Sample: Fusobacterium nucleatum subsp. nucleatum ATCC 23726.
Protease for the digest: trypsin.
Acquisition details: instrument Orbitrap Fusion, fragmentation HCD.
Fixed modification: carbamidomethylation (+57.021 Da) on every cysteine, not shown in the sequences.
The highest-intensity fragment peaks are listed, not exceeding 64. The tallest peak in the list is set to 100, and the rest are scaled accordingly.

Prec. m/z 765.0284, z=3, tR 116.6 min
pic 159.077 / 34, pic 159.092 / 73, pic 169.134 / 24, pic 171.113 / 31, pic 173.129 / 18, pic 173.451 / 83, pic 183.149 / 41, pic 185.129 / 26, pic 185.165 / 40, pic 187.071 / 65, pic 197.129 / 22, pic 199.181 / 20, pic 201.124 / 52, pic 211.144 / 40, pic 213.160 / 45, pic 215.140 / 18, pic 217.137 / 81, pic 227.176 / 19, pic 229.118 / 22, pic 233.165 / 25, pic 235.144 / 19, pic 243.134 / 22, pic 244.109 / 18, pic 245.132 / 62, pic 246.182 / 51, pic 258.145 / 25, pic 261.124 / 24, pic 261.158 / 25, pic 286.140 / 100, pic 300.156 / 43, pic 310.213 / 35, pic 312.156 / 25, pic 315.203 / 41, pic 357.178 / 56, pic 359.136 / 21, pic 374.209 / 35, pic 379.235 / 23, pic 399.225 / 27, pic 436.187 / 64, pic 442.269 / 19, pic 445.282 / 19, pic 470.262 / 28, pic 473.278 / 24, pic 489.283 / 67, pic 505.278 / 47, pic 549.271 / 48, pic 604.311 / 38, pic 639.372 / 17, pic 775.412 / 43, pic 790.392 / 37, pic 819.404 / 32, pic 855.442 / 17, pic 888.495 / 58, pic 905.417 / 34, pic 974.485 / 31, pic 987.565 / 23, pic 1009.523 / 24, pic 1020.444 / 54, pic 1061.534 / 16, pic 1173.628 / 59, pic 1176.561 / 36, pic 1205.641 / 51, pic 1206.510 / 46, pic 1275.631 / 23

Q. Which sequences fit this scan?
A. YPIVSIEDGLGEDDWDGWVK
Confidence: near certain
Alternative assignments: none in contention

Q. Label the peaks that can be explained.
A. y2 246.182; y4 489.283; y5 604.311; y6 790.392; y7 905.417; y8 1020.444; y10 1206.510; b2 261.124; b3 374.209; b4 473.278; b9 974.485; a4 445.282; int. DGL 286.140; int. LGE 300.156; int. PIV 310.213; int. GLGE 357.178; int. WDG 359.136; int. PIVSIE 639.372; immonium W 159.092

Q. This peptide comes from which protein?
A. Enolase (eno, Q8RI55), residues 285 to 304.

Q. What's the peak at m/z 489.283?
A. Peak at m/z 489.283, assigned y4: the last 4 residues (GWVK), charge 1+.